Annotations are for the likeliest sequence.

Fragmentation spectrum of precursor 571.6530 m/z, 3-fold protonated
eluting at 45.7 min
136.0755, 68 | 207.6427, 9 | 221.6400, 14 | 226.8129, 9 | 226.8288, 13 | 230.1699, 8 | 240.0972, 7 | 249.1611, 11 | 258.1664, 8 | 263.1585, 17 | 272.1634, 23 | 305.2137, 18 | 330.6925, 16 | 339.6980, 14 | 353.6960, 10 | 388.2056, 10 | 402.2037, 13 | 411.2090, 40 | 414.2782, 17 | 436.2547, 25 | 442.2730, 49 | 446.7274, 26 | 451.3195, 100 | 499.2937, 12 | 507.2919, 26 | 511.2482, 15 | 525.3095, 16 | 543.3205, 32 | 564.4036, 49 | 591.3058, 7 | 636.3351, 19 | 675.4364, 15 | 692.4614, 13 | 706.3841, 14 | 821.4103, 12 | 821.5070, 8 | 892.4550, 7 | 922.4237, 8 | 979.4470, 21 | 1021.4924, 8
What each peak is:
y1+	451.3195
y2+	564.4036
y3+	692.4614
y4+	821.5070
b1+	442.2730
b1++	221.6400
b2+	543.3205
b2++	272.1634
b3+	706.3841
b3++	353.6960
b4+	821.4103
b4++	411.2090
b5+	892.4550
b5++	446.7274
b6+	1021.4924
b6++	511.2482
y3-NH3+	675.4364
b2-H2O+	525.3095
b2-H2O++	263.1585
b4-H2O++	402.2037
a1+	414.2782
imm Y	136.0755
whole tag	305.2137
Call: [+304.2071]-HTYN[+0.9840]AEQLK[+304.2071] [99%]
Modified residues: a TMTpro tag on the N-terminus, deamidation on N4 and a TMTpro tag on K9
Precursor mass error: -1.1 ppm
Matched intensity: 72%

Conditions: The digest was prepared with trypsin. The peptides were measured on Orbitrap Fusion Lumos.